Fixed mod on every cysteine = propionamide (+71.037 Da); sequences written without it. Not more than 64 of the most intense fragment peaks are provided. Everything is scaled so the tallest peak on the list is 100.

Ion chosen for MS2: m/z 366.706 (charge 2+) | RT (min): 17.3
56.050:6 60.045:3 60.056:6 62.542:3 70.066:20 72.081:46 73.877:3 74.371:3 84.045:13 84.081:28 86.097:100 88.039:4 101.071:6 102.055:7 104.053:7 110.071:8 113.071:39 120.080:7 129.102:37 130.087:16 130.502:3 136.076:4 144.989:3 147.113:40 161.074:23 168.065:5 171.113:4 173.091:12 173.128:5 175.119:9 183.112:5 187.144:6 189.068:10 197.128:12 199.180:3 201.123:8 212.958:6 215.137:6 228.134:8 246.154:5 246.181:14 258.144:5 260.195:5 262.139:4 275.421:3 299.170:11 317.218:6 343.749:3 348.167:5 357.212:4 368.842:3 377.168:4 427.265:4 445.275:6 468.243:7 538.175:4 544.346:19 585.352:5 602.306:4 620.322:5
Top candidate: GMVQAVK, 99%
Mods: none; Chemical formula: C31H57N9O9S; Intensity explained: 43%; Backbone bonds with an ion: 5 of 6; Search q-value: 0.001; Source protein: 10-formyltetrahydrofolate dehydrogenase (ALDH1L1, E1BMG9); Location: 175-181; Taxon: Bos taurus; Precursor neutral mass: 731.397 Da; Order taken from the database: G1-M2
Annotation: 147.113 is y_1+ | 246.181 is y_2+ | 317.218 is y_3+ | 445.275 is y_4+ | 544.346 is y_5+ | 189.068 is b_2+ | 129.102 is y_1-H2O+ | 130.087 is y_1-NH3+ | 427.265 is y_4-H2O+ | 161.074 is a_2+ | 299.170 is VQA internal | 72.081 is imm V | 84.045 is imm Q-NH3 | 84.081 is imm K-NH3 | 101.071 is imm Q | 104.053 is imm M

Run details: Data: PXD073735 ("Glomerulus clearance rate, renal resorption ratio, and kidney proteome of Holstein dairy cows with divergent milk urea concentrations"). The sample was obtained from Bos taurus. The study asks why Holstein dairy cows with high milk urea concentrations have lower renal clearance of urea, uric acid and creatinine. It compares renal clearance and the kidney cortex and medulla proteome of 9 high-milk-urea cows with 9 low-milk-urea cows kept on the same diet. Cleaved with trypsin. Acquisition instrument: Q Exactive HF.